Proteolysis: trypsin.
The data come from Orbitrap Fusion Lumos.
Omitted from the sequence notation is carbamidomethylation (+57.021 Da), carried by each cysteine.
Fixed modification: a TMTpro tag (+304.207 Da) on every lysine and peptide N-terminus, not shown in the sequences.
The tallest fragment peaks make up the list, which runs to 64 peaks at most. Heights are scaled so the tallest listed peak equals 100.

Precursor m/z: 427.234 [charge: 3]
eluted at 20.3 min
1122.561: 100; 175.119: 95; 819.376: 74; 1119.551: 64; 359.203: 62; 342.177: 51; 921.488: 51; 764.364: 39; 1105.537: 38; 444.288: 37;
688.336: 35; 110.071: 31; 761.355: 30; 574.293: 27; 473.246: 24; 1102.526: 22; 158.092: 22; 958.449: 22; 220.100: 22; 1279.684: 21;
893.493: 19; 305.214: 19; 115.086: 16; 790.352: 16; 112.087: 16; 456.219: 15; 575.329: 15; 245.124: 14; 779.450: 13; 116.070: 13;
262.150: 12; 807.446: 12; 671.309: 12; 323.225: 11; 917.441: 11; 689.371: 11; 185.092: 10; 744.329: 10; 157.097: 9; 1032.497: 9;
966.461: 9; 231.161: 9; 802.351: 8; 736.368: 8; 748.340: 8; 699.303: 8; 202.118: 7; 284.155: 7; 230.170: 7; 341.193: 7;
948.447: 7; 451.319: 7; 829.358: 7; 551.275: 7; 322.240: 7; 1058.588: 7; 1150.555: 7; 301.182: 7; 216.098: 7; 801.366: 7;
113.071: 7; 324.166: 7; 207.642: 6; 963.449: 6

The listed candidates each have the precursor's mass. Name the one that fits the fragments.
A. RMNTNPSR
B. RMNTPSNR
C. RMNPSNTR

A; RMNTNPSR. Matched b and y ions: 10 for A, 7 for B and 5 for C.

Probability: 99%
Assignments: Imm-R-NH3 = 112.087; PS-CO internal = 157.097; y(1)-NH3 = 158.092; y(1) = 175.119; PS internal = 185.092; NT internal = 216.098; b(1)^2 = 231.161; y(2)-NH3 = 245.124; y(2) = 262.150; tag ion = 305.214; y(3)-H2O = 341.193; y(3)-NH3 = 342.177; y(3) = 359.203; y(4)-NH3 = 456.219; y(4) = 473.246; y(5) = 574.293; b(2)-NH3 = 575.329; y(6)-NH3 = 671.309; y(6) = 688.336; b(3)-NH3 = 689.371; a(4) = 779.450; y(7)-H2O = 801.366; y(7)-NH3 = 802.351; b(4) = 807.446; y(7) = 819.376; a(5) = 893.493; b(5) = 921.488; prec = 1279.684